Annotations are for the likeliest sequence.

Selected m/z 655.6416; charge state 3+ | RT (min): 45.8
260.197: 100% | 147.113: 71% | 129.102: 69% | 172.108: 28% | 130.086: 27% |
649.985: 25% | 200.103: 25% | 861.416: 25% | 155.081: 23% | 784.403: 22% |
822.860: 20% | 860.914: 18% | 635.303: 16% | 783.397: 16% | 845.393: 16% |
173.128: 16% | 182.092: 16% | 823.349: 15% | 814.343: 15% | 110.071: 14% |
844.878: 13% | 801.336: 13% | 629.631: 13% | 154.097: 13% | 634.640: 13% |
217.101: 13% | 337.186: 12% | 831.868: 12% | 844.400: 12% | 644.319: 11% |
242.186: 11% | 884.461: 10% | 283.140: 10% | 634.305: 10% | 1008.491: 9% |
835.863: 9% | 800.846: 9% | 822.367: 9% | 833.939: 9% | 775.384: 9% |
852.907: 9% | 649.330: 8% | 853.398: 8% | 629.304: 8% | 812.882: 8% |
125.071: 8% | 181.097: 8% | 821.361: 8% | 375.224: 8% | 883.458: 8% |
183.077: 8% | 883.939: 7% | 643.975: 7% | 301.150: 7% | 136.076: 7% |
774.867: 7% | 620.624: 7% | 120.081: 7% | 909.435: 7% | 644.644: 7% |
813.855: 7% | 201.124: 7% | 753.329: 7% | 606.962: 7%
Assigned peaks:
147.113	y1 +K
260.197	y2 +L
375.224	y3 +D
861.416	y7
1008.491	y8 +F
860.914	y14++
909.435	y15++ +P
129.102	y1-H2O
130.086	y1-NH3
242.186	y2-H2O
844.400	y7-NH3
181.097	b2-CH4SO
217.101	a2
634.305	prec-CH4SO+++
110.071	immonium H
120.081	immonium F
136.076	immonium Y
634.640	prec-CH4SO+++ 13C
Leading candidate: M[Oxidation]PPDYISHFQEQTDLK [strong]
PTMs: oxidation on M1; Intensity explained: 44%; Source protein: Type II inositol 3,4-bisphosphate 4-phosphatase (Inpp4b, Q6P1Y8); Residues: 774-789; Taxon: Mus musculus; Observed mass: 1963.903 Da

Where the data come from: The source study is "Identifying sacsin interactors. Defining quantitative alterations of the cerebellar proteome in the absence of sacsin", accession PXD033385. Species listed for the study: Homo sapiens and Mus musculus. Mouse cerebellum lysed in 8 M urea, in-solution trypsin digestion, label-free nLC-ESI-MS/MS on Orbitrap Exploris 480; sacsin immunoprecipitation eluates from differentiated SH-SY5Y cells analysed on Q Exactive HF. Sample conditions: strain: C57BL/6; material: cerebellum; genotype: Sacs knockout; extract: whole tissue lysate (8 M urea); method: Orbitrap Exploris 480. For digestion, trypsin was used. Fragmentation by HCD.